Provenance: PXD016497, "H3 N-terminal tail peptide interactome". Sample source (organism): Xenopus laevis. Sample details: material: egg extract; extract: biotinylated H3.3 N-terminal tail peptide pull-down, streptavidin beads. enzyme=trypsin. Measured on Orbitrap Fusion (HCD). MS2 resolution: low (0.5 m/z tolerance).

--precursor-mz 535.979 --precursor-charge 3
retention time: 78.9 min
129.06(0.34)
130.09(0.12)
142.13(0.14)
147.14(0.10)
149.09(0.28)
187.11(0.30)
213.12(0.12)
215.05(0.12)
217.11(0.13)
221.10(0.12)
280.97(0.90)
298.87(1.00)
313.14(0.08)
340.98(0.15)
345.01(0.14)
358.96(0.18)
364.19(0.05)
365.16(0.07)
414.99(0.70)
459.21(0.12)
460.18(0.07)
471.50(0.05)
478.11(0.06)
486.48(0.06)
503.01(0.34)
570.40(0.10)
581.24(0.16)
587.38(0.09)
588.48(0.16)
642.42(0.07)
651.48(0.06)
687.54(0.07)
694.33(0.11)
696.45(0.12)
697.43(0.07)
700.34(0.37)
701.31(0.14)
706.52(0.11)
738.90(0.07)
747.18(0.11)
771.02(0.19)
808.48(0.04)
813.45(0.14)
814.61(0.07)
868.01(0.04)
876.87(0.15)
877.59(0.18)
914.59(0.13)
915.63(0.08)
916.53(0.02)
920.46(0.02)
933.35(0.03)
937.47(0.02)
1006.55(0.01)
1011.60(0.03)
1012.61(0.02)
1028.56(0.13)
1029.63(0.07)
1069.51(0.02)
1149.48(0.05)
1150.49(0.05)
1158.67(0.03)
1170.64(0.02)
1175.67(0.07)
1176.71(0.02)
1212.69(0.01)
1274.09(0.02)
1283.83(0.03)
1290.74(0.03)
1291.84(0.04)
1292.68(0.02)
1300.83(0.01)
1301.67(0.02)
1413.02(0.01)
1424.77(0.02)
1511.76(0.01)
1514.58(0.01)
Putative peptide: LTTDFNTILQALKK, probability 0.99
Molecular formula: C73H124N18O22; Calculated mass: 1604.9138 Da; Intensity explained: 30%; Order taken from the database: A11-K13
Fragment matches:
mz,ion
147.14,y1
459.21,y4
587.38,y5
700.34,y6
813.45,y7
914.59,y8
1028.56,y9
1175.67,y10
588.48,y10++
1290.74,y11
696.45,y12++
747.18,y13++
215.05,b2
129.06,y1-H2O
1011.60,y9-NH3
1158.67,y10-NH3
687.54,y12-H2O++
187.11,a2
701.31,y6 isotope
814.61,y7 isotope
915.63,y8 isotope
1029.63,y9 isotope
1176.71,y10 isotope